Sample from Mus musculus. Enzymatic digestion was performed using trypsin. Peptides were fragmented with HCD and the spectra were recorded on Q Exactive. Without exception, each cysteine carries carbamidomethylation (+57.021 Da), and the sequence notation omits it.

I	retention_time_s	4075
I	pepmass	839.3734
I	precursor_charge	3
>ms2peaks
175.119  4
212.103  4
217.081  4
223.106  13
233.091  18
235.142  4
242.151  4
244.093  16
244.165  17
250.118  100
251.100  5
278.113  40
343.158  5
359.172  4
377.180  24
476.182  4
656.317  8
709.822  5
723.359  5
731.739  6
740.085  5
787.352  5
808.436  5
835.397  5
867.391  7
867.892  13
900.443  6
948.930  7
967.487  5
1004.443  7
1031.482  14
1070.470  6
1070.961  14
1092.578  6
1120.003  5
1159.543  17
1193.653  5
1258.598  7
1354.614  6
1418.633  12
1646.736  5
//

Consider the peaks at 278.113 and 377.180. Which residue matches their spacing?
The residue matching the gap of 99.067 is valine (V), residue mass 99.068.

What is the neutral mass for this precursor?
M = (m/z − 1.00728) × 3 = 2515.098 Da.

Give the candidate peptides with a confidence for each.
NYVDQYSEVCVQMLMHM(ox)QPK (95%)

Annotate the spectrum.
244.165 = y2; 656.317 = y5; 787.352 = y6; 900.443 = y7; 1031.482 = y8; 1159.543 = y9; 1258.598 = y10; 1418.633 = y11; 709.822 = y11++; 1646.736 = y13; 867.391 = y14++; 948.930 = y15++; 1070.470 = y17++; 1120.003 = y18++; 278.113 = b2; 377.180 = b3; 723.359 = y6-CH4SO; 967.487 = y8-CH4SO; 835.397 = y14-CH4SO++; 1004.443 = y16-NH3++; 359.172 = b3-H2O; 250.118 = a2; 217.081 = int. SE; 223.106 = int. YS-CO; 233.091 = int. YS-H2O; 244.093 = int. DQ; 251.100 = int. YS; 343.158 = int. VDQ; 476.182 = int. SEVC; 867.892 = y14++ iso1

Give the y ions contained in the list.
y2, y5, y6, y7, y8, y9, y10, y11, y13, y14, y15, y17 and y18.